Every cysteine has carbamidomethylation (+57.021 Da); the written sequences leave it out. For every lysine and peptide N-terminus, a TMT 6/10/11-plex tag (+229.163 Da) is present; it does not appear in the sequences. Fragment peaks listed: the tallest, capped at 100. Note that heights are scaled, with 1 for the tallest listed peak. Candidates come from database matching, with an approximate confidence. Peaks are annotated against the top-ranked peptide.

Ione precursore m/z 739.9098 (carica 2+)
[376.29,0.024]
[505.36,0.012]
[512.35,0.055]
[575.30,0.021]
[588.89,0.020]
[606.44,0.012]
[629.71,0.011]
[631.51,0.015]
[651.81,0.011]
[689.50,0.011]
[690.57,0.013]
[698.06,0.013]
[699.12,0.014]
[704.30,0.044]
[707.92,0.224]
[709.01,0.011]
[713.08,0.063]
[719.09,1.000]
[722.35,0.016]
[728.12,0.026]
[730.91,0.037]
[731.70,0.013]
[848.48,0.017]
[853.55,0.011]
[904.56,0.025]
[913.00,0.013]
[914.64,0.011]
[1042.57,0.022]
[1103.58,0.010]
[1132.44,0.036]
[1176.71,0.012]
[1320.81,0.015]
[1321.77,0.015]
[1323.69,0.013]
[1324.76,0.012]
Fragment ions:
y_1 376.29
b_3 575.30
y_4 704.30
precursor-H2O^2 730.91
y_6 904.56
Rank 1: MDVSLCPAK [0.30] / TEN(+0.98)SGEALAK [0.10]
The evidence is split between these peptides.

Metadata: Organism(s): Homo sapiens. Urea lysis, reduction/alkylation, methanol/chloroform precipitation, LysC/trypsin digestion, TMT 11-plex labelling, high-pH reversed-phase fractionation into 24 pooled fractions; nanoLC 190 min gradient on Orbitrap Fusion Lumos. Experimental condition: run type: fraction series; strain: Jurkat; material: cells; health: T-cell acute lymphoblastic leukemia cell line; time: 4 hours; tmt channels: vehicle (DMSO) x3, ALV1 1 µM, ALV2 1 µM; fraction: 16. Protein cleavage by trypsin. Fragmentation by CID; spectra measured on Orbitrap Fusion Lumos. The fragment scans are low resolution (about ±0.5 m/z).